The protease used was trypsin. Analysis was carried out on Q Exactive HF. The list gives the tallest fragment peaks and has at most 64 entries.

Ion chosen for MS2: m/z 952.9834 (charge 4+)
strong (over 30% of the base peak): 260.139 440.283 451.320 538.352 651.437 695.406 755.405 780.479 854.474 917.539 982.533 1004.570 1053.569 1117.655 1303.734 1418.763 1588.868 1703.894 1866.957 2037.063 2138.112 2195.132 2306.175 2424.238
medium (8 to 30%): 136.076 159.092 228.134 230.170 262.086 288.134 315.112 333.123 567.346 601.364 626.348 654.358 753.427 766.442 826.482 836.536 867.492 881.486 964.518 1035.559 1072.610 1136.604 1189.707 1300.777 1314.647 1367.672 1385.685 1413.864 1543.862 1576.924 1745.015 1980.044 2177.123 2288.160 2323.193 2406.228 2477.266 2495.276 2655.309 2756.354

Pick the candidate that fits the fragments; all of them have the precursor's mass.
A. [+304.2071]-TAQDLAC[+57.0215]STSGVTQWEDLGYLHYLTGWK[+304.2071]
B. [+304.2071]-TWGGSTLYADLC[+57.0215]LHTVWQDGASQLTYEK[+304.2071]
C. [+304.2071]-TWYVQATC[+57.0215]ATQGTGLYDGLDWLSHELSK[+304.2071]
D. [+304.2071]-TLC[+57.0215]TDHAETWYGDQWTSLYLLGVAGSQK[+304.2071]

The answer is C. For the b and y ions, the match counts are 1 for A, 1 for B, 27 for C and 2 for D.

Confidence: 0.99
Ions assigned:
| m/z | ion |
|---|---|
| 451.320 | y1 +K[+304.2071] |
| 538.352 | y2 +S |
| 651.437 | y3 +L |
| 780.479 | y4 +E |
| 917.539 | y5 +H |
| 1004.570 | y6 +S |
| 1117.655 | y7 +L |
| 1303.734 | y8 +W |
| 1418.763 | y9 +D |
| 1588.868 | y11 +GL |
| 1703.894 | y12 +D |
| 1866.957 | y13 +Y |
| 1980.044 | y14 +L |
| 2037.063 | y15 +G |
| 2138.112 | y16 +T |
| 2195.132 | y17 +G |
| 2323.193 | y18 +Q |
| 2424.238 | y19 +T |
| 2495.276 | y20 +A |
| 2655.309 | y21 +C[+57.0215] |
| 2756.354 | y22 +T |
| 755.405 | b3 +[+304.2071]-TWY |
| 854.474 | b4 +V |
| 982.533 | b5 +Q |
| 1053.569 | b6 +A |
| 1314.647 | b8 +TC[+57.0215] |
| 1385.685 | b9 +A |
| 2177.123 | y17-18 |
| 2306.175 | y18-17 |
| 2406.228 | y19-18 |
| 2477.266 | y20-18 |
| 964.518 | b5-18 |
| 1035.559 | b6-18 |
| 1136.604 | b7-18 |
| 1367.672 | b9-18 |
| 826.482 | a4 |
| 228.134 | int VQ |
| 262.086 | int TC[+57.0215] |
| 315.112 | int ATC[+57.0215]-18 |
| 333.123 | int ATC[+57.0215] |
| 136.076 | immonium Y |
| 159.092 | immonium W |